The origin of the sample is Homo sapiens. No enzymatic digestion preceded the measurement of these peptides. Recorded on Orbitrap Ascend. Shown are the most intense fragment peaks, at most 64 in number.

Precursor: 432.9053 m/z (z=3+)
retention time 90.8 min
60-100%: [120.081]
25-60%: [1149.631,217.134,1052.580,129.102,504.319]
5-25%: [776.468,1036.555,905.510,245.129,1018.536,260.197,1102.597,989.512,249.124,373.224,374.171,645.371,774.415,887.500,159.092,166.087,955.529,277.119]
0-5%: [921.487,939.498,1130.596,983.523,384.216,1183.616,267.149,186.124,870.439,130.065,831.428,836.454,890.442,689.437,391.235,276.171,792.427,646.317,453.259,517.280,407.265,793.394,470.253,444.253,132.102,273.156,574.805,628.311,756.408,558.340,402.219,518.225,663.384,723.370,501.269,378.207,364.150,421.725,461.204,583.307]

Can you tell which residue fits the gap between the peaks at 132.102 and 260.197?
The gap is 128.095, which matches lysine (K), residue mass 128.095.

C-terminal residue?
That is leucine or isoleucine (L/I).

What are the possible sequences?
FPFESGKPFKI
Confidence: confident

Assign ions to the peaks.
* 120.081 = F immonium
* 132.102 = y1
* 186.124 = GK internal
* 217.134 = a2
* 245.129 = b2
* 249.124 = FE-CO internal
* 260.197 = y2
* 273.156 = SGK internal
* 276.171 = FK internal
* 277.119 = FE internal
* 364.150 = FES internal
* 373.224 = KPF internal
* 374.171 = PFE internal
* 407.265 = y3
* 444.253 = y8-H2O^2
* 453.259 = y8^2
* 461.204 = PFES internal
* 504.319 = y4
* 518.225 = PFESG internal
* 583.307 = b10^2
* 646.317 = PFESGK internal
* 689.437 = y6
* 776.468 = y7
* 793.394 = b7
* 887.500 = y8-H2O
* 890.442 = b8
* 905.510 = y8
* 1052.580 = y9
* 1149.631 = y10

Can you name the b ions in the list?
b2, b7, b8 and b10.